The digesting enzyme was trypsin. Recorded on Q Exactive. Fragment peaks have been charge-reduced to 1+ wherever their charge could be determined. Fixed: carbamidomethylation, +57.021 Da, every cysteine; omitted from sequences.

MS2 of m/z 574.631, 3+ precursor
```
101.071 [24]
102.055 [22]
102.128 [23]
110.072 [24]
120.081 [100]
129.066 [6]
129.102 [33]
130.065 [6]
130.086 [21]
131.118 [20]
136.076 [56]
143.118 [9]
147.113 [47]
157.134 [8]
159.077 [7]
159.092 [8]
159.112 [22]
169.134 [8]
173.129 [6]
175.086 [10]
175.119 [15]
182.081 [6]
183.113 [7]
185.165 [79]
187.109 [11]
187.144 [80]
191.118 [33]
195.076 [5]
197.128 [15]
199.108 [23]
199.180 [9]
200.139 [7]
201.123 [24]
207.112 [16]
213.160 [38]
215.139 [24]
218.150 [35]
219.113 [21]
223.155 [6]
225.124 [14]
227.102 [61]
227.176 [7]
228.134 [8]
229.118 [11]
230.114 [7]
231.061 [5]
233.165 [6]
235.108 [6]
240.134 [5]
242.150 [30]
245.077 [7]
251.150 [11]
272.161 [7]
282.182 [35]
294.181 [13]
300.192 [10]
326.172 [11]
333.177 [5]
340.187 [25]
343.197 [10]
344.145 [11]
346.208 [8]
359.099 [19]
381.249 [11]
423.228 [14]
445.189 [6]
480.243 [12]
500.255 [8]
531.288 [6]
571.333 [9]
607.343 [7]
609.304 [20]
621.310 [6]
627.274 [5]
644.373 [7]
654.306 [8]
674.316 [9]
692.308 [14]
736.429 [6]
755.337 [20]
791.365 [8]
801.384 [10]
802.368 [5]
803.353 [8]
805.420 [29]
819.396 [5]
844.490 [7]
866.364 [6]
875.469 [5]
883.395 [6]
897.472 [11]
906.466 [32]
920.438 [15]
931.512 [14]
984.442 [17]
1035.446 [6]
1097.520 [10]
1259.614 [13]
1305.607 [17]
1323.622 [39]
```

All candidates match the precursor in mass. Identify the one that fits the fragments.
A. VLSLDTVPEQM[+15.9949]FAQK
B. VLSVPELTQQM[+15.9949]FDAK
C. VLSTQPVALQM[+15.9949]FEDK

VLSVPELTQQM[+15.9949]FDAK, choice B. Compare the matched b and y ions: 4 for A, 12 for B and 3 for C.

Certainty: confident
Fragment ions: 147.113 (y1); 218.150 (y2); 333.177 (y3); 480.243 (y4); 627.274 (y5); 755.337 (y6); 883.395 (y7); 984.442 (y8); 1097.520 (y9); 1323.622 (y11); 213.160 (b2); 300.192 (b3); 129.102 (y1-H2O); 130.086 (y1-NH3); 200.139 (y2-H2O); 201.123 (y2-NH3); 819.396 (y7-CH4SO); 866.364 (y7-NH3); 1305.607 (y11-H2O); 282.182 (b3-H2O); 381.249 (b4-H2O); 607.343 (b6-H2O); 185.165 (a2); 326.172 (internal VPE); 340.187 (internal PEL); 343.197 (internal LTQ); 101.071 (Q immonium); 102.055 (E immonium); 120.081 (F immonium)